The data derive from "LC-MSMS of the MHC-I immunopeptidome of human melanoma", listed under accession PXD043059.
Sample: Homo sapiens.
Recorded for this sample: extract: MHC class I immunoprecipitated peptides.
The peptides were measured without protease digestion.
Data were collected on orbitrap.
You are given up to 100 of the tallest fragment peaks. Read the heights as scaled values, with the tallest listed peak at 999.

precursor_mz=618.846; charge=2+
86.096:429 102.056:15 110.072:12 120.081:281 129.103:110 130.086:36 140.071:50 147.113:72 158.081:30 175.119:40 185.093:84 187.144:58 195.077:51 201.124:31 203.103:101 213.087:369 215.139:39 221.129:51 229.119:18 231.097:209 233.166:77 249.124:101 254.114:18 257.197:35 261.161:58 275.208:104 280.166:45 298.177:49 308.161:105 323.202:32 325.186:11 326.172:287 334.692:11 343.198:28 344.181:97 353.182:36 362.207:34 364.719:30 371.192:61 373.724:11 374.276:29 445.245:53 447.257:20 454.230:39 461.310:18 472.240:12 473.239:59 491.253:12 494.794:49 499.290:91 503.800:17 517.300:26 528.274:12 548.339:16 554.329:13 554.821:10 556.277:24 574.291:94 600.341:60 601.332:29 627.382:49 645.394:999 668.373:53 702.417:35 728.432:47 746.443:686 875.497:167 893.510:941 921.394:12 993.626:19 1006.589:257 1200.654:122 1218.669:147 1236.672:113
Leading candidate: ETIFTPSSVKK, probability 0.99
Modified residues: none | Formula: C56H93N13O18 | Theoretical neutral mass: 1235.6762 Da | Explained intensity: 83% | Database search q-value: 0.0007 | Measured neutral mass: 1235.677 Da
Assigned peaks: imm(L/I) = 86.096; a1 = 102.056; imm(F) = 120.081; y1-H2O = 129.103; y1-NH3 = 130.086; y1 = 147.113; internal PS = 185.093; internal TI-CO = 187.144; a2 = 203.103; b2-H2O = 213.087; internal TI = 215.139; internal FT-CO = 221.129; b2 = 231.097; internal IF-CO = 233.166; internal FT = 249.124; y2-H2O = 257.197; internal IF = 261.161; y2 = 275.208; y6^2 = 323.202; b3-H2O = 326.172; b3 = 344.181; internal TIF = 362.207; y7-H2O^2 = 364.719; internal PSSV = 371.192; y7^2 = 373.724; y3 = 374.276; y8^2 = 447.257; y4 = 461.310; b4-H2O = 473.239; b4 = 491.253; y9-H2O^2 = 494.794; internal PSSVK = 499.290; y9^2 = 503.800; y5 = 548.339; y10^2 = 554.329; b5-H2O = 574.291; y6-H2O = 627.382; y6 = 645.394; y7-H2O = 728.432; y7 = 746.443; y8-H2O = 875.497; y8 = 893.510; y9 = 1006.589